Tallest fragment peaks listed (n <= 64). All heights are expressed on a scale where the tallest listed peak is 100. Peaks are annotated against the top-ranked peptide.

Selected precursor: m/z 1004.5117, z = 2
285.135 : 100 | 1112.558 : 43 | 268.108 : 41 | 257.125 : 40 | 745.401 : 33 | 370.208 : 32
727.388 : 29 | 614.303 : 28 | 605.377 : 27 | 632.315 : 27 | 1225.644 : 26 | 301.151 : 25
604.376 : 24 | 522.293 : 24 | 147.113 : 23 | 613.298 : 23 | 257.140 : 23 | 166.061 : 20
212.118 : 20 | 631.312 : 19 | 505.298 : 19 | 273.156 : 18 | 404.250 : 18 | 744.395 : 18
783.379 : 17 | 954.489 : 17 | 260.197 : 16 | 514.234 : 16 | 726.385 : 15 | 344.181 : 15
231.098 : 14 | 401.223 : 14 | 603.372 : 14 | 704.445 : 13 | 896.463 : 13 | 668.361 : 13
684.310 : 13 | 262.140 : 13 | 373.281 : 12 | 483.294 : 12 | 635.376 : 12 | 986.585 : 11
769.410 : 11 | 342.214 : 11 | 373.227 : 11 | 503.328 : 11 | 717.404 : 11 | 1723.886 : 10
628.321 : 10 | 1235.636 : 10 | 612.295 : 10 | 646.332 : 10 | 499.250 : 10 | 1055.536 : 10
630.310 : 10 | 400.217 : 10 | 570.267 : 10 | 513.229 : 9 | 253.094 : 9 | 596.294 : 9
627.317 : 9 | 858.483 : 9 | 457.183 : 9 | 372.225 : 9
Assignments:
y1: 147.113
a2: 257.140
y2: 260.197
b2: 285.135
y4: 404.250
b4: 457.183
y5: 505.298
b5: 570.267
y6: 668.361
b6: 684.310
y7: 769.410
b7: 783.379
b8: 896.463
y9: 954.489
y10: 1055.536
y11: 1112.558
y12: 1225.644
y17: 1723.886
Match: FHN(deam)GINVIGTGQTYTSGIK, probability 95%
Chemical formula: C89H138N24O29
Calculated mass: 2007.0062 Da
Error: +1.3 ppm
Matched intensity: 34%
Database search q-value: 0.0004
Protein: Cell division protein FtsA (ftsA, P63764)

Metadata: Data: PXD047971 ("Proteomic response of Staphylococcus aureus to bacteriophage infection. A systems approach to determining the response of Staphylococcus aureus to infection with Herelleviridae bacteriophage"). Species of origin: Staphylococcus aureus. Experimental condition: strain: SA191REV (sequence type 239); material: cells; medium: LB. Peptides were generated by digestion with trypsin. Acquired on Q Exactive HF.